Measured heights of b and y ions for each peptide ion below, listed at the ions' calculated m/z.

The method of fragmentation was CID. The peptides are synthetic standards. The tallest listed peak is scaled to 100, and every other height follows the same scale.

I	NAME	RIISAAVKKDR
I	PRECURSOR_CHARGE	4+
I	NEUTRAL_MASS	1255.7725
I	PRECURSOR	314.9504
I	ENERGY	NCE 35
[135.600]=1 [b2^2]
[140.085]=1 [y3^3]
[145.577]=1 [y2^2]
[175.119]=4 [y1]
[192.142]=2 [b3^2]
[209.624]=1 [y3^2]
[215.806]=1 [y5^3]
[235.658]=5 [b4^2]
[239.485]=7 [y6^3]
[263.164]=12 [y7^3]
[270.192]=54 [b2]
[271.176]=9 [b5^2]
[273.672]=2 [y4^2]
[280.520]=1 [b8^3]
[290.146]=1 [y2]
[292.175]=47 [y8^3]
[306.695]=4 [b6^2]
[323.206]=7 [y5^2]
[323.219]=7 [b9^3]
[329.870]=4 [y9^3]
[356.229]=2 [b7^2]
[358.724]=46 [y6^2]
[361.561]=1 [b10^3]
[367.564]=1 [y10^3]
[383.277]=31 [b3]
[394.243]=39 [y7^2]
[418.241]=2 [y3]
[420.277]=15 [b8^2]
[437.759]=100 [y8^2]
[470.309]=6 [b4]
[484.324]=1 [b9^2]
[494.301]=1 [y9^2]
[541.346]=3 [b5]
[546.336]=1 [y4]
[612.383]=1 [b6]

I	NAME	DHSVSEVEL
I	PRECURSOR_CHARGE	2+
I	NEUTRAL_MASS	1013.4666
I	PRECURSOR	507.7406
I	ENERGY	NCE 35
[220.100]=1 [b4^2]
[253.093]=1 [b2]
[261.145]=16 [y2]
[263.616]=1 [b5^2]
[328.138]=1 [b6^2]
[340.125]=1 [b3]
[360.213]=6 [y3]
[377.672]=12 [b7^2]
[439.194]=4 [b4]
[442.193]=100 [b8^2]
[450.227]=5 [y8^2]
[489.255]=7 [y4]
[526.226]=2 [b5]
[576.288]=3 [y5]
[655.268]=13 [b6]
[675.356]=1 [y6]
[754.337]=62 [b7]
[762.388]=1 [y7]
[883.379]=71 [b8]
[899.447]=1 [y8]

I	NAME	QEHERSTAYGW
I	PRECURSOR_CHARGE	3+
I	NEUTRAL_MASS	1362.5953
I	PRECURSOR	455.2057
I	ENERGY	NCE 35
[198.087]=1 [b3^2]
[205.097]=14 [y1]
[258.108]=1 [b2]
[262.119]=14 [y2]
[340.659]=1 [b5^2]
[384.175]=1 [b6^2]
[395.167]=1 [b3]
[420.704]=1 [y7^2]
[425.182]=4 [y3]
[434.699]=4 [b7^2]
[470.218]=10 [b8^2]
[485.225]=1 [y8^2]
[496.219]=1 [y4]
[524.210]=1 [b4]
[551.749]=45 [b9^2]
[553.754]=1 [y9^2]
[580.260]=100 [b10^2]
[597.267]=1 [y5]
[680.311]=1 [b5]
[684.299]=1 [y6]
[767.343]=1 [b6]
[840.400]=1 [y7]
[868.391]=1 [b7]
[939.428]=1 [b8]
[969.442]=1 [y8]

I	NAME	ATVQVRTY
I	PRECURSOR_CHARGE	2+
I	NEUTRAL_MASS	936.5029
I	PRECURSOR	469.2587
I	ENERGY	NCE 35
[173.092]=13 [b2]
[182.081]=11 [y1]
[272.160]=5 [b3]
[283.129]=31 [y2]
[328.198]=2 [b6^2]
[333.682]=4 [y5^2]
[378.722]=6 [b7^2]
[383.216]=94 [y6^2]
[400.219]=18 [b4]
[433.740]=10 [y7^2]
[439.230]=55 [y3]
[499.287]=16 [b5]
[538.298]=80 [y4]
[655.389]=47 [b6]
[666.357]=100 [y5]
[756.436]=24 [b7]
[765.425]=52 [y6]
[866.473]=1 [y7]

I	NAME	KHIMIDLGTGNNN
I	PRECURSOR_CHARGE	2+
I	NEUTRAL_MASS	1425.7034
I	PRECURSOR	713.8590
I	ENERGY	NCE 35
[247.104]=4 [y2]
[266.161]=8 [b2]
[361.147]=8 [y3]
[379.245]=20 [b3]
[418.168]=6 [y4]
[426.244]=2 [b7^2]
[505.279]=2 [b9^2]
[510.286]=22 [b4]
[519.216]=11 [y5]
[533.789]=3 [b10^2]
[576.237]=38 [y6]
[590.811]=8 [b11^2]
[623.370]=91 [b5]
[647.832]=100 [b12^2]
[689.321]=49 [y7]
[738.397]=61 [b6]
[804.348]=47 [y8]
[851.481]=55 [b7]
[908.502]=15 [b8]
[917.432]=19 [y9]
[1009.550]=22 [b9]
[1048.473]=20 [y10]
[1066.571]=8 [b10]
[1161.557]=10 [y11]
[1180.614]=12 [b11]
[1294.657]=1 [b12]
[1298.616]=6 [y12]

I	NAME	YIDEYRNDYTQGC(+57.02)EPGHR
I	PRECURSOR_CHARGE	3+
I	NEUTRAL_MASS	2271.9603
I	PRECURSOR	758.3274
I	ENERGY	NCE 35
[233.630]=1 [y4^2]
[277.155]=4 [b2]
[298.151]=1 [y5^2]
[312.178]=1 [y2]
[369.199]=2 [y3]
[378.166]=1 [y6^2]
[392.182]=3 [b3]
[406.677]=4 [y7^2]
[420.698]=1 [b6^2]
[466.252]=42 [y4]
[470.706]=2 [y8^2]
[521.224]=9 [b4]
[521.230]=9 [y9^2]
[535.233]=3 [b8^2]
[595.295]=11 [y5]
[602.762]=19 [y10^2]
[616.765]=3 [b9^2]
[660.275]=3 [y11^2]
[667.288]=6 [b10^2]
[684.288]=2 [b5]
[717.297]=2 [y12^2]
[731.318]=6 [b11^2]
[759.828]=1 [b12^2]
[795.347]=9 [y13^2]
[812.347]=42 [y7]
[839.844]=1 [b13^2]
[840.389]=4 [b6]
[876.879]=16 [y14^2]
[904.365]=5 [b14^2]
[940.405]=13 [y8]
[941.400]=19 [y15^2]
[952.891]=1 [b15^2]
[954.432]=2 [b7]
[981.402]=3 [b16^2]
[998.914]=100 [y16^2]
[1041.453]=10 [y9]
[1049.932]=10 [b17^2]
[1055.456]=6 [y17^2]
[1069.458]=14 [b8]
[1204.516]=2 [y10]
[1232.522]=10 [b9]
[1319.543]=1 [y11]
[1333.570]=7 [b10]
[1433.586]=1 [y12]
[1461.628]=3 [b11]
[1518.650]=1 [b12]
[1678.680]=1 [b13]
[1807.723]=1 [b14]

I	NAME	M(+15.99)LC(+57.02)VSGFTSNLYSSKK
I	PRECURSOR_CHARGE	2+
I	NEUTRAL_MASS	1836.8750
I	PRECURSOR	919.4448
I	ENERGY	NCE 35
[261.127]=2 [b2]
[275.208]=1 [y2]
[362.240]=3 [y3]
[421.157]=24 [b3]
[449.272]=12 [y4]
[514.275]=1 [y9^2]
[520.226]=9 [b4]
[607.258]=11 [b5]
[612.335]=20 [y5]
[616.320]=2 [y11^2]
[659.836]=7 [y12^2]
[664.279]=4 [b6]
[709.370]=5 [y13^2]
[725.419]=9 [y6]
[789.385]=55 [y14^2]
[811.348]=9 [b7]
[839.462]=13 [y7]
[846.392]=10 [b15^2]
[926.494]=14 [y8]
[999.427]=3 [b9]
[1027.542]=50 [y9]
[1113.470]=3 [b10]
[1174.610]=17 [y10]
[1226.554]=9 [b11]
[1231.632]=55 [y11]
[1318.664]=100 [y12]
[1389.618]=6 [b12]
[1417.732]=29 [y13]
[1476.650]=3 [b13]
[1563.682]=1 [b14]
[1577.763]=20 [y14]
[1690.847]=2 [y15]
[1691.777]=3 [b15]

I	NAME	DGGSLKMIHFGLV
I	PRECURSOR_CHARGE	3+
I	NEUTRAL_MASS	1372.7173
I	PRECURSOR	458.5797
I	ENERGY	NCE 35
[173.056]=1 [b2]
[230.077]=1 [b3]
[231.170]=1 [y2]
[279.648]=1 [b6^2]
[288.192]=1 [y3]
[317.109]=1 [b4]
[343.205]=1 [y6^2]
[345.168]=2 [b7^2]
[408.725]=2 [y7^2]
[430.193]=5 [b5]
[435.260]=2 [y4]
[470.239]=2 [b9^2]
[472.773]=1 [y8^2]
[529.315]=2 [y9^2]
[543.774]=2 [b10^2]
[558.288]=1 [b6]
[572.284]=10 [b11^2]
[572.319]=10 [y5]
[572.831]=10 [y10^2]
[601.342]=9 [y11^2]
[628.826]=100 [b12^2]
[629.852]=24 [y12^2]
[685.403]=1 [y6]
[689.329]=1 [b7]
[802.413]=1 [b8]
[816.444]=1 [y7]
[939.472]=1 [b9]
[1143.562]=1 [b11]

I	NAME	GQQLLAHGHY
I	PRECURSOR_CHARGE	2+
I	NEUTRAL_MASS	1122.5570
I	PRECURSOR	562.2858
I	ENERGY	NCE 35
[182.081]=5 [y1]
[186.087]=9 [b2]
[292.632]=1 [y5^2]
[314.146]=22 [b3]
[319.140]=10 [y2]
[349.174]=1 [y6^2]
[374.709]=1 [b7^2]
[376.162]=21 [y3]
[403.219]=4 [b8^2]
[427.230]=18 [b4]
[469.746]=19 [y8^2]
[471.749]=100 [b9^2]
[513.220]=37 [y4]
[533.775]=3 [y9^2]
[540.314]=30 [b5]
[584.258]=57 [y5]
[611.351]=9 [b6]
[697.342]=57 [y6]
[748.410]=21 [b7]
[805.432]=5 [b8]
[810.426]=38 [y7]
[938.484]=24 [y8]
[942.490]=6 [b9]